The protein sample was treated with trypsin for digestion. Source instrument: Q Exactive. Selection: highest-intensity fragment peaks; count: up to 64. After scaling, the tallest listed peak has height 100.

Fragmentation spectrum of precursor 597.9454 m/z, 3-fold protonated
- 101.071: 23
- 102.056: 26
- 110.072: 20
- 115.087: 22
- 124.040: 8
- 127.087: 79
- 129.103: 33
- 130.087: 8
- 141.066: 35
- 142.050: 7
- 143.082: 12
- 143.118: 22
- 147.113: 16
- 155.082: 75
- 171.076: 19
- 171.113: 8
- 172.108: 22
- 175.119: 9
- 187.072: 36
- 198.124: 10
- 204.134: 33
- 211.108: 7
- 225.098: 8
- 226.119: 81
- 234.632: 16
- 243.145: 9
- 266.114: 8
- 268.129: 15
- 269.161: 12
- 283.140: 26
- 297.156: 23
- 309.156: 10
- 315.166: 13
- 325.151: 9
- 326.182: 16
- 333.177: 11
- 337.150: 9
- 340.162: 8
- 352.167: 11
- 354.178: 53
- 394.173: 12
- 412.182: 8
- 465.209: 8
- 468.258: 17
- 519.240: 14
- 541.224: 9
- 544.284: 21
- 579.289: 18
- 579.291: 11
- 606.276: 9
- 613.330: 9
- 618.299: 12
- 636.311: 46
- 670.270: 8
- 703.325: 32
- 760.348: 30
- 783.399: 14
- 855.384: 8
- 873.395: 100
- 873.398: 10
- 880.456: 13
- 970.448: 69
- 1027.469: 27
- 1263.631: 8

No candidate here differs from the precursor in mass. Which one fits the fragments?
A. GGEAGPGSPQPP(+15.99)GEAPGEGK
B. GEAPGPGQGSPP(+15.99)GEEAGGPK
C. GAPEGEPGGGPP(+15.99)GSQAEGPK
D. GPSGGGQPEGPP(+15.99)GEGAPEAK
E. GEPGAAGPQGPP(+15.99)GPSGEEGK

GEPGAAGPQGPP(+15.99)GPSGEEGK, option E.

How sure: very likely, 90%
Peak assignments: imm. Q 101.071 | imm. E 102.056 | y1-H2O 129.103 | y1-NH3 130.087 | y1 147.113 | b2 187.072 | y2 204.134 | int(PGA) 226.119 | b3-H2O 266.114 | int(GPP(+15.99)) 268.129 | int(GPQ) 283.140 | int(PGAA) 297.156 | y3-H2O 315.166 | int(GPP(+15.99)G) 325.151 | y3 333.177 | int(GPQG) 340.162 | y7++ 352.167 | int(AGPQ) 354.178 | b5-H2O 394.173 | b5 412.182 | b6-H2O 465.209 | y5 519.240 | int(P(+15.99)GPSGE) 541.224 | y6 606.276 | y7 703.325 | y8 760.348 | y9-H2O 855.384 | y9 873.395 | y10 970.448 | y11 1027.469